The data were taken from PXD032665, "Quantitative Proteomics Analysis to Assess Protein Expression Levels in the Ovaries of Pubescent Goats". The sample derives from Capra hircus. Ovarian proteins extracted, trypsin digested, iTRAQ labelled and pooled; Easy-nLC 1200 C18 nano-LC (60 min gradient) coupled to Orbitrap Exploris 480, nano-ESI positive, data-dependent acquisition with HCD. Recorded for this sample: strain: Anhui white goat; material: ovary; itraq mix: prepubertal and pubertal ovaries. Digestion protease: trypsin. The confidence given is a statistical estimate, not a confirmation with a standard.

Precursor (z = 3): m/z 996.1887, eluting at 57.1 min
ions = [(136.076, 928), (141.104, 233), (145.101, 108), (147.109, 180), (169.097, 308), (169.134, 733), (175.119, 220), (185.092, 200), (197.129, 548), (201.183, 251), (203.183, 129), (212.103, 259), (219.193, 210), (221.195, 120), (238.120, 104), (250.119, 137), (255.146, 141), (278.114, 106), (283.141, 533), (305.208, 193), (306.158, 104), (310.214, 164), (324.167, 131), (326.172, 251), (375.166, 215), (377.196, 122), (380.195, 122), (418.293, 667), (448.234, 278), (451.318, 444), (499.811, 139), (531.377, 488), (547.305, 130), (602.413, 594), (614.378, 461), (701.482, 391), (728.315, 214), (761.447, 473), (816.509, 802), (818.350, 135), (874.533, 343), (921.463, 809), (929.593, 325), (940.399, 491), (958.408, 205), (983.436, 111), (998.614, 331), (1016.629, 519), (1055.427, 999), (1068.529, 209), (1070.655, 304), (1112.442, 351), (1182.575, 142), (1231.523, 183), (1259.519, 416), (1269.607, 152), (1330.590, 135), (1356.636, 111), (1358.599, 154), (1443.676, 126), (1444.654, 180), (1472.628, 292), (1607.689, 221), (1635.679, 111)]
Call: (itraq8)-LIAVDISPVETTSSSNFPNYVAAMR (confident, 99%)
Modifications: an iTRAQ 8-plex tag on the N-terminus
Error: +0.6 ppm
Intensity explained: 41%
Cleavages seen: 18 of 24
From protein: Abhydrolase domain containing 11 (ABHD11, A0A452FPV9)
Protein positions: 149-173
Organism: Capra hircus
Stretches of unproven order: P8-T12, P18-Y20
Matched peaks: 136.08 [Y immonium]; 175.12 [y1]; 306.16 [y2]; 326.17 [int(PVE)]; 375.17 [int(PNY)]; 377.20 [y3]; 418.29 [b1]; 448.23 [y4]; 531.38 [b2]; 547.31 [y5]; 602.41 [b3]; 701.48 [b4]; 816.51 [b5]; 921.46 [y8]; 929.59 [b6]; 998.61 [b7-H2O]; 1016.63 [b7]; 1068.53 [y9]; 1182.58 [y10]; 1269.61 [y11]; 1356.64 [y12]; 1443.68 [y13]